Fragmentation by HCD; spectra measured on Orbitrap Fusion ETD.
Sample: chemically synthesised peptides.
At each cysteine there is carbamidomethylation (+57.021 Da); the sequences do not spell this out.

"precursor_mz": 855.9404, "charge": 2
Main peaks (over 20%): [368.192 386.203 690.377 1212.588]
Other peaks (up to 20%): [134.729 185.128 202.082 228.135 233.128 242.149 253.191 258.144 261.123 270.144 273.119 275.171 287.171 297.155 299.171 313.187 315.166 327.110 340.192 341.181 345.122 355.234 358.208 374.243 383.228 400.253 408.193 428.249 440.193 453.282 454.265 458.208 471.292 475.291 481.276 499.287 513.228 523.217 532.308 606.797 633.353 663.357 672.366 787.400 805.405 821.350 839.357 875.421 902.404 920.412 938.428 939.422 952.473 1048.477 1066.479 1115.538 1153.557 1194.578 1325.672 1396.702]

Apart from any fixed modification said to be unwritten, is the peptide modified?
Yes. Modification list: deamidation on N10.

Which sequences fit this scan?
SGGLALPYFN[+0.9840]GTGTVQK
Match probability: 99%

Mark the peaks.
y2 = 275.17, y3 = 374.24, y4 = 475.29, y5 = 532.31, y6 = 633.35, y7 = 690.38, y8 = 805.41, y9 = 952.47, y10 = 1115.54, y11 = 1212.59, y11²⁺ = 606.80, y12 = 1325.67, y13 = 1396.70, b3 = 202.08, b4 = 315.17, b5 = 386.20, b6 = 499.29, y2-NH3 = 258.14, y7-H2O = 672.37, y8-H2O = 787.40, y11-H2O = 1194.58, b4-H2O = 297.16, b5-H2O = 368.19, b6-H2O = 481.28, a4 = 287.17, a5 = 358.21, a6 = 471.29, int LA = 185.13, int VQ = 228.14, int PY-CO = 233.13, int GLA = 242.15, int PY = 261.12, int GGLA = 299.17, int GLAL = 355.23, int PYF = 408.19, int PYFN[+0.9840] = 523.22

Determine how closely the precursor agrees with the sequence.
The mass error is +2.2 ppm, as the calculated m/z is 855.9385.

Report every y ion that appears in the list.
y2, y3, y4, y5, y6, y7, y8, y9, y10, y11, y12 and y13.

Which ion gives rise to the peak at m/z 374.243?
Peak at m/z 374.243, assigned y3: the last 3 residues (VQK), charge 1+.

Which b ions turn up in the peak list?
b3, b4, b5 and b6.